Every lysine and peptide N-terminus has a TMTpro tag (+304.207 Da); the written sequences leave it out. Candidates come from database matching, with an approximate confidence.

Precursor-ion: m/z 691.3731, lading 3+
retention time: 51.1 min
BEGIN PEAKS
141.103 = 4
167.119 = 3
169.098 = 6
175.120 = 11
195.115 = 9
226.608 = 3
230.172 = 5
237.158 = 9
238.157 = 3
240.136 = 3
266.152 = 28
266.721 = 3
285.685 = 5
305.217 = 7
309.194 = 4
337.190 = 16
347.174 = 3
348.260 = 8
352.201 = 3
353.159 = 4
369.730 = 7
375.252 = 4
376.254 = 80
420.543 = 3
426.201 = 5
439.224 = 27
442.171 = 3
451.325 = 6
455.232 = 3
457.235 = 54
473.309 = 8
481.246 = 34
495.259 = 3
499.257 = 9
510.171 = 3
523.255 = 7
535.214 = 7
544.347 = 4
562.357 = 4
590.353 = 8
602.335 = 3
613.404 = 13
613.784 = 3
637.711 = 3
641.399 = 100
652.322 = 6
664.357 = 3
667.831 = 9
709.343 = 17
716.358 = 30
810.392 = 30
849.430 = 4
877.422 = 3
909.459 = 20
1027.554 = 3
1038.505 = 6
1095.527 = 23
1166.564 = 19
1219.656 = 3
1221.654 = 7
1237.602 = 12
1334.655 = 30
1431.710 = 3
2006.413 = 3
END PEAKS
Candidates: {"APPAPPAAGEVTGGHPGER": "near certain"}
Calculated mass: 2071.0771 Da
Precursor neutral mass: 2071.097 Da
Stretches of unproven order: P3-A4, G14-E18
Peak identities:
141.103 int PA-CO
167.119 int PP-CO
169.098 int PA
175.120 y1+
195.115 int PP
240.136 int PAA
266.152 int PPA
305.217 intact tag
337.190 int APPA
348.260 a1+
353.159 int TGGH
376.254 b1+
426.201 int PAAGE
455.232 y9++
473.309 b2+
523.255 int PPAAGE
613.404 a4+
641.399 b4+
652.322 y6+
667.831 y14++
709.343 y7+
716.358 y15++
810.392 y8+
909.459 y9+
1038.505 y10+
1095.527 y11+
1166.564 y12+
1237.602 y13+
1334.655 y14+
1431.710 y15+

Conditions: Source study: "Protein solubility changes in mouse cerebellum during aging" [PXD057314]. Derived from Mus musculus. Conditions of this sample: run type: fraction series; material: cerebellum; fraction: 42. The digestion used trypsin. Peptides were fragmented with HCD and the spectra were recorded on Orbitrap Exploris 480.